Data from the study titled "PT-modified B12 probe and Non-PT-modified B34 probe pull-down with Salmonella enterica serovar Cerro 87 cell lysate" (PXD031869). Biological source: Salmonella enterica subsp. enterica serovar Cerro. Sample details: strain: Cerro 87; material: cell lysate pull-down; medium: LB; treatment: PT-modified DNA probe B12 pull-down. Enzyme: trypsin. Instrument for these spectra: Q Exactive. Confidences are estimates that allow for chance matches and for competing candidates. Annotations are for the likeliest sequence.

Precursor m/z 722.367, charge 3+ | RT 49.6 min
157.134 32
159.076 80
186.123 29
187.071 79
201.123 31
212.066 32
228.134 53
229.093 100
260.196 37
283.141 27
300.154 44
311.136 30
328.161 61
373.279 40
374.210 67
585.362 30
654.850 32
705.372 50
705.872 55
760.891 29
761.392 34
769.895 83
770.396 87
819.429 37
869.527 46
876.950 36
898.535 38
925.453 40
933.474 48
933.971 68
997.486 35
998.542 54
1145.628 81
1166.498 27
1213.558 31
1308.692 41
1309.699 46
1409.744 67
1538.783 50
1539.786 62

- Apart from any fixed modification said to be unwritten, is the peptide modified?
  None to report.

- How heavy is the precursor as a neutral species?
  2164.079 Da, from (m/z − 1.00728) × 3.

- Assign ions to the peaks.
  [(260.196, "y2 +LK"), (373.279, "y3 +L"), (585.362, "y5 +PD"), (869.527, "y7 +QR"), (1145.628, "y9 +FE"), (1308.692, "y10 +Y"), (654.850, "y10 2+"), (1409.744, "y11 +T"), (705.372, "y11 2+"), (1538.783, "y12 +E"), (769.895, "y12 2+"), (819.429, "y13 2+ +V"), (933.474, "y15 2+ +NN"), (187.071, "b2 +DA"), (300.154, "b3 +I"), (760.891, "y12-H2O 2+"), (159.076, "a2"), (228.134, "int. IN"), (229.093, "int. NN"), (328.161, "int. NNV"), (705.872, "y11 2+ 13C"), (761.392, "y12-H2O 2+ 13C"), (770.396, "y12 2+ 13C"), (933.971, "y15 2+ 13C"), (1309.699, "y10 13C"), (1539.786, "y12 13C")]

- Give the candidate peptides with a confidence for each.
  DAINNVETYFEQRPDLLK, 0.99

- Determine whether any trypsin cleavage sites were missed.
  It has none.

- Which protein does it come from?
  Phosphate transporter (pitA, A0A2T9Q9I7), residues 265 to 282; the same sequence is also encoded elsewhere (other genes: 1).